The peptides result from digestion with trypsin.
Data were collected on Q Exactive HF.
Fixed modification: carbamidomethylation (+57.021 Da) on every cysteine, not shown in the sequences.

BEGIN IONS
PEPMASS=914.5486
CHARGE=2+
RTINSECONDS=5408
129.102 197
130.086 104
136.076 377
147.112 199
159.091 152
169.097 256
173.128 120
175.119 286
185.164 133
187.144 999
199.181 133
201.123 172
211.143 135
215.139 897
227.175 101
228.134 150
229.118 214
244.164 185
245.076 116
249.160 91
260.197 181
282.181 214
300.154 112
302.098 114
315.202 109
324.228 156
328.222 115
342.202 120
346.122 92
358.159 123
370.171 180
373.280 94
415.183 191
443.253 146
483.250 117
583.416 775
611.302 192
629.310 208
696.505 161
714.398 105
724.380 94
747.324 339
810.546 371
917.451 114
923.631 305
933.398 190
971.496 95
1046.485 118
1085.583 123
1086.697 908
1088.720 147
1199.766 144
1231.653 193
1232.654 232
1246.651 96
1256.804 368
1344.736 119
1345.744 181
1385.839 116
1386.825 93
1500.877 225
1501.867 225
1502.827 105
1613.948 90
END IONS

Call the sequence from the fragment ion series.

The precursor ion at m/z 914.5486 carries charge 2+, so its neutral mass is 1827.083 Da.

We read the y series from the C-terminus, starting from water plus a proton (19.018):
y1 147.112: +128.094 = K
y2 260.197: +113.085 = L/I
y3 373.280: +113.083 = L/I
y5 583.416: +210.136 = possibly L/I + P (order not shown)
y6 696.505: +113.089 = L/I
y7 810.546: +114.041 = N
y8 923.631: +113.085 = L/I
y9 1086.697: +163.066 = Y
y10 1199.766: +113.069 = L/I
y11 1256.804: +57.038 = G
y12 1385.839: +129.035 = E
y13 1500.877: +115.038 = D
y14 1613.948: +113.071 = L/I
Intact peptide (MH+) less the final y ion: 214.14 = possibly L/I + T (order not shown)

b ions in order from the N-terminus, measured from a proton (1.007):
b2 215.139: +214.132 = possibly L/I + T (order not shown)
b3 328.222: +113.083 = L/I
b4 443.253: +115.031 = D
b6 629.310: +186.057 = possibly A + D, or E + G (order not shown)

Result: [214.132]LDEGLYLNL[210.136]LLK, incomplete where a mass is shown. Any L could be I.

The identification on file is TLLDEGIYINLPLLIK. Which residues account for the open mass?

214.132 = TL (calculated 214.132)
210.136 = PL (calculated 210.137)
Peptide mass: 1827.076 Da (calculated).

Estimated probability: 99%
Explained peaks: y1-H2O+ 129.102 | y1-NH3+ 130.086 | Imm-Y 136.076 | y1+ 147.112 | a2+ 187.144 | int LL-CO 199.181 | int LD-CO 201.123 | int LP 211.143 | b2+ 215.139 | int LL 227.175 | int IN 228.134 | int LD 229.118 | int DE 245.076 | y2+ 260.197 | int EGI 300.154 | int DEG 302.098 | int LPL 324.228 | b3+ 328.222 | int LLD 342.202 | int LDE 358.159 | y3+ 373.280 | int LDEG 415.183 | b4+ 443.253 | y5+ 583.416 | b6-H2O+ 611.302 | b6+ 629.310 | y6+ 696.505 | b7-H2O+ 724.380 | y7+ 810.546 | y8+ 923.631 | y9+ 1086.697 | y10+ 1199.766 | y11+ 1256.804 | y12+ 1385.839 | y13+ 1500.877 | y14+ 1613.948
Looks chimeric with: NSPAIIFIDELDAIAPK, charge 2, m/z 914.00; its peaks: y2+ 244.164 | y3+ 315.202 | b4+ 370.171 | y11+ 1231.653 | y12+ 1344.736